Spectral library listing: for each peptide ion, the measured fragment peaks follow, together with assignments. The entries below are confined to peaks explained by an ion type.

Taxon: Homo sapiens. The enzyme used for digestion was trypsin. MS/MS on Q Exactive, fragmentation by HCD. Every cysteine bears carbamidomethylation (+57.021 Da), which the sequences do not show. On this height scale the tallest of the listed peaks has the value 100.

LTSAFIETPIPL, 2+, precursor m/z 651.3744
187.145	3	a2
197.130	2	b2-H2O
211.145	2	y2-H2O
215.140	3	b2
229.156	100	y2
233.166	3	internal FI-CO
242.114	2	internal TSA-H2O
243.134	2	internal IE
260.125	1	internal TSA
261.161	2	internal FI
284.162	2	b3-H2O
306.145	3	internal SAF
312.193	2	internal TPI
332.199	1	internal AFI
355.200	3	b4-H2O
373.210	2	b4
407.196	3	internal TSAF
419.230	2	internal SAFI
491.253	1	internal FIET
492.285	2	a5
502.267	5	b5-H2O
520.280	6	b5
615.354	3	b6-H2O
633.367	2	b6
744.395	2	b7-H2O
762.405	1	b7
845.446	3	b8-H2O
863.454	2	b8
942.494	2	b9-H2O
Chance of being right: 0.99